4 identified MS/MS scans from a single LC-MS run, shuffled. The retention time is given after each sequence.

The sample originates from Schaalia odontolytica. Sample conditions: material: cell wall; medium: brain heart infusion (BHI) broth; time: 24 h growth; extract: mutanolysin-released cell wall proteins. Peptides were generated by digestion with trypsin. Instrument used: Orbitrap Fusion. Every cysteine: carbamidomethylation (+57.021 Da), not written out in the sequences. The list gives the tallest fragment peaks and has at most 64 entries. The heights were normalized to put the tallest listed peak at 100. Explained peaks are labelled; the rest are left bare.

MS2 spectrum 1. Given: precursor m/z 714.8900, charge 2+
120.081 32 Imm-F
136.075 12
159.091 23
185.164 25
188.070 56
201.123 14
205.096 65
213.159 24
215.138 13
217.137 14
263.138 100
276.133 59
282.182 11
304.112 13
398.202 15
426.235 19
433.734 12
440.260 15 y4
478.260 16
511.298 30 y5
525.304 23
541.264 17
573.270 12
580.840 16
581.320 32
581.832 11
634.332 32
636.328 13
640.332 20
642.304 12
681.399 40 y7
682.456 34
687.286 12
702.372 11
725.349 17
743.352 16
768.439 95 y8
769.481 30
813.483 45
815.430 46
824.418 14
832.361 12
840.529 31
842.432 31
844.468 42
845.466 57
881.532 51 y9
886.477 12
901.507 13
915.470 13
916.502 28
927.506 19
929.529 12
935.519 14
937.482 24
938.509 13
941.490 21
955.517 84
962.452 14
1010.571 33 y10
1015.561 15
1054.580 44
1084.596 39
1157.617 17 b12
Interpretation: LGTFELSGIAPAPR (fairly high)
Elution time: 158.4 minutes

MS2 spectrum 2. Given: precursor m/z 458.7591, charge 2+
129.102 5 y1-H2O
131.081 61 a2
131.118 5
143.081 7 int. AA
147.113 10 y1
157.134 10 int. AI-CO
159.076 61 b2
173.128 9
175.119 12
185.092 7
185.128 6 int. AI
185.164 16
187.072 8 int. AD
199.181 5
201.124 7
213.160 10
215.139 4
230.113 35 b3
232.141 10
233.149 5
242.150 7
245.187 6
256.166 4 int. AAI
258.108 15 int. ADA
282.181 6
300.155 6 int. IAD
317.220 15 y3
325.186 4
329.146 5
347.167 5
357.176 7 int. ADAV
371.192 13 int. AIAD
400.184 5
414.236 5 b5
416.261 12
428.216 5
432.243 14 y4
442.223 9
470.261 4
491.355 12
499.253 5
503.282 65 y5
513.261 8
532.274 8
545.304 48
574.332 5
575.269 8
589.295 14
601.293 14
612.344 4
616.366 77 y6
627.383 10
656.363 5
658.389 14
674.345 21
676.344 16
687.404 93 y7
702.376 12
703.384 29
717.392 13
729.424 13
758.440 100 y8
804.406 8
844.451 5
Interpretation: SAAAIADAVK (high)
Elution time: 142.8 minutes

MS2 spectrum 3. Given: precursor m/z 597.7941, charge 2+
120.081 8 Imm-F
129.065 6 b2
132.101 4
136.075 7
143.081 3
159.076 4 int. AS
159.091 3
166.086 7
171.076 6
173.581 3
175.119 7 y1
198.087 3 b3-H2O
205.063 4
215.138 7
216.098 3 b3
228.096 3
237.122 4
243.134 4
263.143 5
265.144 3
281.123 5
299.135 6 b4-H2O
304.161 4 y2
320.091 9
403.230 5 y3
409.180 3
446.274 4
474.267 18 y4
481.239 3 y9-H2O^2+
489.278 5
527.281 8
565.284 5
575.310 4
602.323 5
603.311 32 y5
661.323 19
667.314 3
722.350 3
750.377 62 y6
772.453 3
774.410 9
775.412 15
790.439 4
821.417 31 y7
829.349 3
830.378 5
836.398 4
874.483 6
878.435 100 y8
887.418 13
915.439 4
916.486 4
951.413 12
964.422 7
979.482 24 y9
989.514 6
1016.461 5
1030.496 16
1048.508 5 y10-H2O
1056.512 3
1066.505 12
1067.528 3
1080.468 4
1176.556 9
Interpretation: GASTGAFEAVER (high)
Elution time: 144.8 minutes

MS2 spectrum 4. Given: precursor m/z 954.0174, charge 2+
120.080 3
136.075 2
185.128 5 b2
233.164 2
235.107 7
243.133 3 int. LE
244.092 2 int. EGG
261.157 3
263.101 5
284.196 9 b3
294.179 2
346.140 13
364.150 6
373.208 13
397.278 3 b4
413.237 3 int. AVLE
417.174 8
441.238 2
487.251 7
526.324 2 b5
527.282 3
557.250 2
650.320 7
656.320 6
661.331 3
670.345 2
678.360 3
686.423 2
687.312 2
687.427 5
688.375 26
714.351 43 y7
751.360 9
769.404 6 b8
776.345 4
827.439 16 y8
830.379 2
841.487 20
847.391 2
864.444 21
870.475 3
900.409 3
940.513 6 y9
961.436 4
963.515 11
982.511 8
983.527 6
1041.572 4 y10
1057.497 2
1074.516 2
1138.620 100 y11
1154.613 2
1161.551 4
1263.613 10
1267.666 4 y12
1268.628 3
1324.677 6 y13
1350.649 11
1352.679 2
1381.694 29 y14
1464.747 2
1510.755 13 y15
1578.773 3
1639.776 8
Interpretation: IAVLEGGEPTIIPNAEGAR (high)
Elution time: 155.5 minutes